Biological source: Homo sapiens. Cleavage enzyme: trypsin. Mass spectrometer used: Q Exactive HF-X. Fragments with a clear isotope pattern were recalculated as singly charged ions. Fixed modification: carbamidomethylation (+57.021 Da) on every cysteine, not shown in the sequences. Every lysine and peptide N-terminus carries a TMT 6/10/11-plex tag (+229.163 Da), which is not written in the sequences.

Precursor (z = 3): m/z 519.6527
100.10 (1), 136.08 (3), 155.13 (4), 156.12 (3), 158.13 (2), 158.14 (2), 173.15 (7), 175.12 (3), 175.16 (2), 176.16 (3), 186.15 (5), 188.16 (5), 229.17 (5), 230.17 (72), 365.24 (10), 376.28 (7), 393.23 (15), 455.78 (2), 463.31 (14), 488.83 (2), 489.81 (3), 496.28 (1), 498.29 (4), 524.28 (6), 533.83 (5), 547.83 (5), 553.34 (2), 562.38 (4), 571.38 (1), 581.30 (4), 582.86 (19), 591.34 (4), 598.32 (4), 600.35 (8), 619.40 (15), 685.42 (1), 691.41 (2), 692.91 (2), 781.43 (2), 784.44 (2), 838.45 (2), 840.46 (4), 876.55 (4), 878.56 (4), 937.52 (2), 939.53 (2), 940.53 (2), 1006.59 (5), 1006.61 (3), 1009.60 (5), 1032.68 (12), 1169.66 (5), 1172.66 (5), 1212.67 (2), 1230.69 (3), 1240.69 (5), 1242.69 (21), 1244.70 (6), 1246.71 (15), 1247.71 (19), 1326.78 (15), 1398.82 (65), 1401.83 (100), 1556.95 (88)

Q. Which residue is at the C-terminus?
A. That is lysine (K).

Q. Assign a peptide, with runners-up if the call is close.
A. YMGKGVSK [high, 99%]

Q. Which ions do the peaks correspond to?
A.
1556.95: parent
230.17: tag ion
582.86: y7 2+
393.23: b1
619.40: y4
463.31: y2
365.24: a1
376.28: y1
524.28: b2
547.83: b6 2+
591.34: b7 2+
562.38: y3
581.30: b3
498.29: b5 2+
136.08: imm(Y)
488.83: y5 2+
496.28: a2

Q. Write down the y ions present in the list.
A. y1, y2, y3, y4, y5 and y7.

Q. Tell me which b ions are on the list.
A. b1, b2, b3, b5, b6 and b7.

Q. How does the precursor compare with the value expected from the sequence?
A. The calculated m/z equals 519.6528; accordingly, the error equals -0.1 ppm.

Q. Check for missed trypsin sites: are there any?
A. 1, after K4.